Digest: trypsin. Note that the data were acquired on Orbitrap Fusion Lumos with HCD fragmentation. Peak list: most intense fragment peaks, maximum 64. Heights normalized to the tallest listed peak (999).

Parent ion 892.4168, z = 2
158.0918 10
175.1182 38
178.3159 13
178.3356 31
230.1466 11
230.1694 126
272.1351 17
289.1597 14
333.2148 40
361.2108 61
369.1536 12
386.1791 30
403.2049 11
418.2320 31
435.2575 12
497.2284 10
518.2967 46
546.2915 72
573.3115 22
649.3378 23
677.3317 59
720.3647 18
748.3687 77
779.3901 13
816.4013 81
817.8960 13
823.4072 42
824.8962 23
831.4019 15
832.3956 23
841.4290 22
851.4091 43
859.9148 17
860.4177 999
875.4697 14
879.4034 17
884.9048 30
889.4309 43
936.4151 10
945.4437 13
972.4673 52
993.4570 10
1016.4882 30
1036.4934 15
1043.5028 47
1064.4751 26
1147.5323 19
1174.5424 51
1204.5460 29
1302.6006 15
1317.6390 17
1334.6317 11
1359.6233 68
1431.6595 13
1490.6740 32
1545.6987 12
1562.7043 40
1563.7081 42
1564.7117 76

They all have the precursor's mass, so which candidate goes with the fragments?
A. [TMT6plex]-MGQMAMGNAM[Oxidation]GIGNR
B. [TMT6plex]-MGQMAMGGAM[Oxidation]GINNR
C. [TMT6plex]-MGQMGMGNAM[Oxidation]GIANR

B, namely [TMT6plex]-MGQMAMGGAM[Oxidation]GINNR. b and y ions that find a matching peak: 9 for A, 11 for B and 7 for C.

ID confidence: 0.95
What each peak is:
158.0918,y1-NH3
175.1182,y1
230.1694,whole tag
272.1351,y2-NH3
289.1597,y2
333.2148,a1
361.2108,b1
386.1791,y3-NH3
403.2049,y3
418.2320,b2
518.2967,a3
546.2915,b3
573.3115,y5
649.3378,a4
677.3317,b4
748.3687,b5
841.4290,y9-CH4SO
851.4091,a6
860.4177,precursor-CH4SO++
879.4034,b6
972.4673,y10-CH4SO
993.4570,b8
1043.5028,y11-CH4SO
1147.5323,b10-CH4SO
1174.5424,y12-CH4SO
1204.5460,b11-CH4SO
1302.6006,y13-CH4SO
1317.6390,b12-CH4SO
1359.6233,y14-CH4SO